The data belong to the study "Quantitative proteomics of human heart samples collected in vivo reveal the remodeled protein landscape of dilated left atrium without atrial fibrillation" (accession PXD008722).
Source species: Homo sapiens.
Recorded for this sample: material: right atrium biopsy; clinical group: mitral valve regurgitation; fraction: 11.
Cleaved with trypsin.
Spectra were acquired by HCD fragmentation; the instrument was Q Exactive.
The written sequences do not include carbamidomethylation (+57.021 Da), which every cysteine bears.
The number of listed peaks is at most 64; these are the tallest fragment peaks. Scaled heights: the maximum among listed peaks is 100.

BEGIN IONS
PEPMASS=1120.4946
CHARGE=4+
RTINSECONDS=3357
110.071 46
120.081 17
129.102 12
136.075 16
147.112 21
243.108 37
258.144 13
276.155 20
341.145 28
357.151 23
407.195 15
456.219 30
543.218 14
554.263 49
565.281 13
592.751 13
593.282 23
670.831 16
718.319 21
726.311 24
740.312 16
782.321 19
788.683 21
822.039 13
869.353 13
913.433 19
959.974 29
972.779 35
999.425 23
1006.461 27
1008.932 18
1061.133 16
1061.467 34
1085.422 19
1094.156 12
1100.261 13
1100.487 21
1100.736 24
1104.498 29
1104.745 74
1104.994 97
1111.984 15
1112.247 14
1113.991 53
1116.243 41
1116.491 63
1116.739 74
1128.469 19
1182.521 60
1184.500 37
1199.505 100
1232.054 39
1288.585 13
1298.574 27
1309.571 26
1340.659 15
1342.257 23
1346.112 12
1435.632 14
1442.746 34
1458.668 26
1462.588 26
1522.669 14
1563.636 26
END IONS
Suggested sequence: NQNVHM(+15.99)ESEVYDTPENIVHGSGSQLFDHVAECLGDFMEK (0.99)
Modified residues: oxidation on M6 | Calculated mass: 4477.9526 Da | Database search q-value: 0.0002 | Neutral mass: 4477.949 Da
Explained peaks:
1199.505	y10
1104.994	y20-H2O 2+
1104.745	precursor-CH4SO 4+ isotope
1116.739	precursor-NH3 4+ 2nd isotope
1116.491	precursor-NH3 4+ isotope
1182.521	y21 2+
1113.991	y20 2+
554.263	y4
110.071	imm. H
1116.243	precursor-NH3 4+
1232.054	y22 2+
1184.500	b10
243.108	b2
972.779	y26 3+
1061.467	b28 3+ isotope
456.219	b4
1104.498	precursor-CH4SO 4+
341.145	internal-PEN
1298.574	y11
1006.461	y27 3+
1563.636	b13
1462.588	b12
1458.668	y26 2+
726.311	y6
357.151	b3
999.425	y8
593.282	b5
147.112	y1
788.683	y21 3+
718.319	y12 2+
276.155	y2
782.321	b13 2+
1085.422	b9
1128.469	y9
1008.932	b17 2+
120.081	imm. F
740.312	b6
136.075	imm. Y
1061.133	b28 3+
407.195	y3
1522.669	b27 2+
1435.632	y12
543.218	b9 2+
869.353	b7
565.281	a5
1288.585	y23 2+
592.751	b10 2+
258.144	y2-H2O
129.102	y1-H2O
1094.156	b29 3+